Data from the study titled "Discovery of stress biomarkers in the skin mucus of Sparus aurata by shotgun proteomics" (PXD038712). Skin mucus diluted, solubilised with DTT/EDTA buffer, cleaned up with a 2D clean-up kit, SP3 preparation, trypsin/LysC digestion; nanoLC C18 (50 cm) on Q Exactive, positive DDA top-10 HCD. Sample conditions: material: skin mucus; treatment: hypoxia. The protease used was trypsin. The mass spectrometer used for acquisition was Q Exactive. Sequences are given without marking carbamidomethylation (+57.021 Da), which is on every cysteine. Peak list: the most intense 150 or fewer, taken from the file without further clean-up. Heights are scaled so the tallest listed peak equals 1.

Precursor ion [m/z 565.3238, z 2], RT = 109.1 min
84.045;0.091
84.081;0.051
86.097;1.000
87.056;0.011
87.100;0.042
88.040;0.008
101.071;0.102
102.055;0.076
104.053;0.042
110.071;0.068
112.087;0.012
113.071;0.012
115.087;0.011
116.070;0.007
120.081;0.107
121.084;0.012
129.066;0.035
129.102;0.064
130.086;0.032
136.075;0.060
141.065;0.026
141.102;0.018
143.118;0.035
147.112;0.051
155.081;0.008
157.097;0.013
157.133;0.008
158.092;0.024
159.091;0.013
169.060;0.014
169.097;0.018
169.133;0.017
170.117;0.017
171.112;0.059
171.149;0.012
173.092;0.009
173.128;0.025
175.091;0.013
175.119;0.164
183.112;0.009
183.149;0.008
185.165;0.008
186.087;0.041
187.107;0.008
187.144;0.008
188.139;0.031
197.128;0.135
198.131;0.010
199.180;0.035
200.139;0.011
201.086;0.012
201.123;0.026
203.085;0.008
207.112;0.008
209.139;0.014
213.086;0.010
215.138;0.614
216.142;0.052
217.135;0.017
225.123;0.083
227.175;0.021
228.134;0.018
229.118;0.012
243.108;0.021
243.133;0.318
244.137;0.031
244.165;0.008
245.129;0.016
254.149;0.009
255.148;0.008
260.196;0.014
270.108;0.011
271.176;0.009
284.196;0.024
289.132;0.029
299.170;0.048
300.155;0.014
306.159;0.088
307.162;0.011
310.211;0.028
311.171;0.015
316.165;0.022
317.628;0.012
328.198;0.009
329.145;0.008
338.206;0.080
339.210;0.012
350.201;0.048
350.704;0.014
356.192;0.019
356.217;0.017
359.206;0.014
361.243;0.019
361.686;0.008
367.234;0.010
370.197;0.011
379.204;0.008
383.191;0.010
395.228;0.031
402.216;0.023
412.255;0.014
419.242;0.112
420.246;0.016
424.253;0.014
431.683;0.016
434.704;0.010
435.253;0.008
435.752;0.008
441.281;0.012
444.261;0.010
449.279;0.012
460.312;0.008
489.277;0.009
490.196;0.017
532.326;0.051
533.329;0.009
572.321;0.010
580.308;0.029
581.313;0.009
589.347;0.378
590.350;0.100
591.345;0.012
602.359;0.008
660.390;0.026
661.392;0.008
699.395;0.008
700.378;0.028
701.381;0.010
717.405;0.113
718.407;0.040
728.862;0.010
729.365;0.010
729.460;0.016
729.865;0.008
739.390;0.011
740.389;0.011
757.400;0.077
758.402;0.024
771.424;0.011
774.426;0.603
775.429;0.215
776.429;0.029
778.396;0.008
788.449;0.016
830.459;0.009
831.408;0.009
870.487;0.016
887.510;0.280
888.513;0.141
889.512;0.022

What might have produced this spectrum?
ELLGQGLLMR (99%)

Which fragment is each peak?
84.045 imm E-H2O, 86.097 imm L/I, 87.100 imm L/I isotope, 101.071 imm Q, 102.055 a1+, 104.053 imm M, 112.087 imm R-NH3, 143.118 int(LG-CO), 158.092 y1-NH3+, 171.112 int(LG), 175.119 y1+, 186.087 int(GQ), 199.180 int(LL-CO), 215.138 a2+, 216.142 a2+ isotope, 225.123 b2-H2O+, 227.175 int(LL), 243.108 int(GQG), 243.133 b2+, 244.137 b2+ isotope, 284.196 int(LLG), 289.132 y2-NH3+, 299.170 int(LGQ), 306.159 y2+, 307.162 y2+ isotope, 338.206 b3-H2O+, 339.210 b3-H2O+ isotope, 356.192 int(LGQG), 356.217 b3+, 359.206 y6++, 379.204 y7-NH3++, 395.228 b4-H2O+, 402.216 y3-NH3+, 412.255 int(LLGQ), 419.242 y3+, 420.246 y3+ isotope, 444.261 y8++, 532.326 y4+, 533.329 y4+ isotope, 572.321 y5-NH3+, 580.308 b6-H2O+, 581.313 b6-H2O+ isotope, 589.347 y5+, 590.350 y5+ isotope, 700.378 y6-NH3+, 701.381 y6-NH3+ isotope, 717.405 y6+, 718.407 y6+ isotope, 757.400 y7-NH3+, 758.402 y7-NH3+ isotope, 774.426 y7+, 775.429 y7+ isotope, 776.429 y7+ 2nd isotope, 870.487 y8-NH3+, 887.510 y8+, 888.513 y8+ isotope, 889.512 y8+ 2nd isotope
Another precursor seems to contribute: MADTAPFAVQAEVTLK, 3+, precursor 564.63. Ions: 147.112 y1+, 203.085 b2+, 260.196 y2+, 361.243 y3+, 460.312 y4+, 490.196 b5+, 660.390 y6+, 788.449 y7+